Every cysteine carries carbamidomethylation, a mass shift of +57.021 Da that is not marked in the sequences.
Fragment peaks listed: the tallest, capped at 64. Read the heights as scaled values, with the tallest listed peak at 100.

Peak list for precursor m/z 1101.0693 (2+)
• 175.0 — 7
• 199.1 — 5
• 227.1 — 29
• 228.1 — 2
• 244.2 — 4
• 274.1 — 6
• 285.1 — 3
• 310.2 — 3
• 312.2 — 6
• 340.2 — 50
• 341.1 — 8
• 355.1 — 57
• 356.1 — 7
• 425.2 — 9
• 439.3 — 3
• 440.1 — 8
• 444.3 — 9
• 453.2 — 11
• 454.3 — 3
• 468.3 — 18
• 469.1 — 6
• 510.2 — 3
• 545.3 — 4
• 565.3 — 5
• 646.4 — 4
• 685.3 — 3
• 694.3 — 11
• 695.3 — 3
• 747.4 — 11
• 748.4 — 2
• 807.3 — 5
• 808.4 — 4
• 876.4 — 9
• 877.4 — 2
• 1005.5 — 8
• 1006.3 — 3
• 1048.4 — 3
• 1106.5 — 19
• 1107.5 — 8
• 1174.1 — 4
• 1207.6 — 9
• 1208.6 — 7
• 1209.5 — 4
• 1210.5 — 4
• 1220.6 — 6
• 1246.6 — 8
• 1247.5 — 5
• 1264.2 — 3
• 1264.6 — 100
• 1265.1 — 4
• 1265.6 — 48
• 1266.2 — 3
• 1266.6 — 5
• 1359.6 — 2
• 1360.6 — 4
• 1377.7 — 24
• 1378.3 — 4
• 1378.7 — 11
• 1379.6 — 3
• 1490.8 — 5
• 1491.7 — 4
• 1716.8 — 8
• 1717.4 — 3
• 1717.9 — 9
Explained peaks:
y1: 175.0
y2: 274.1
y4: 444.3
y5: 545.3
y6: 646.4
y7: 747.4
y8: 876.4
y9: 1005.5
y10: 1106.5
y11: 1207.6
y12: 1264.6
y13: 1377.7
y14: 1490.8
y16: 1716.8
b2: 244.2
y12-H2O: 1246.6
y13-H2O: 1359.6
y13-NH3: 1360.6
b2-NH3: 227.1
b3-NH3: 355.1
b4-NH3: 468.3
b5-NH3: 565.3
b6-NH3: 694.3
b7-NH3: 807.3
b3-NH3+i: 356.1
b4-NH3+i: 469.1
b6-NH3+i: 695.3
y7+i: 748.4
y8+i: 877.4
y9+i: 1006.3
y10+i: 1107.5
y11+i: 1208.6
y14+i: 1491.7
Peptide matches:
1. QDQLPELIGTTEETTTGIVR, almost certain
Modifications: none
Chemical formula: C93H157N25O36
Error: +0.8 ppm
Intensity explained: 63%
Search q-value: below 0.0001
Neutral mass: 2200.124 Da
Stretches of unproven order: Q1-D2, Q3-L4, P5-E6, G17-I18

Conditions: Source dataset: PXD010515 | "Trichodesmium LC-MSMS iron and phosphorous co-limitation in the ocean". The sample was taken from Trichodesmium erythraeum IMS101. The enzyme used for digestion was trypsin. Instrument for these spectra: Orbitrap Fusion. Expect fragment mass errors of up to 0.5 m/z.